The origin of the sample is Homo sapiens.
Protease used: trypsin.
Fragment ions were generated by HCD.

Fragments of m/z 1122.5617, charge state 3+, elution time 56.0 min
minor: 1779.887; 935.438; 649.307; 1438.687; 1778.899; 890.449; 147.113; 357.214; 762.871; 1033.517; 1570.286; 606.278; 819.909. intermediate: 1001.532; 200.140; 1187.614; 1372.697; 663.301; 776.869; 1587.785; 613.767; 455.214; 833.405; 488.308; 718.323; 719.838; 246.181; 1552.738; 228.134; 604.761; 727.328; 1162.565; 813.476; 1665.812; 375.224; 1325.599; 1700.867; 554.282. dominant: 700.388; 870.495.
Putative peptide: NLPGGAWHSIEGSM[Oxidation]VILSQGQWMGLPDLEVK (prob. 0.99)
Mods: oxidation on M14 | Chemical formula: C150H233N39O45S2 | Bond coverage: 18 of 30 | Protein: Oxidative stress-induced growth inhibitor 1 (OSGIN1, Q9UJX0) | Residues: 125-155 | Taxon: Homo sapiens | Order taken from the database: N1-L2, P3-H8, S9-I10, G12-M14, S18-Q19, G20-Q21, P26-D27
Matched peaks:
mz,ion
147.113,y1
200.140,a2
228.134,b2
246.181,y2
357.214,y3-H2O
375.224,y3
455.214,int(PDLE)
488.308,y4
554.282,int(PDLEV)
606.278,int(PGGAWH)
700.388,y6
718.323,b14-H2O(2+)
727.328,b14(2+)
776.869,b15(2+)
813.476,y7
833.405,b8
870.495,y8
1001.532,y9
1033.517,b10
1162.565,b11
1187.614,y10
1372.697,y12
1587.785,y14
1665.812,b16
1700.867,y15
1778.899,b17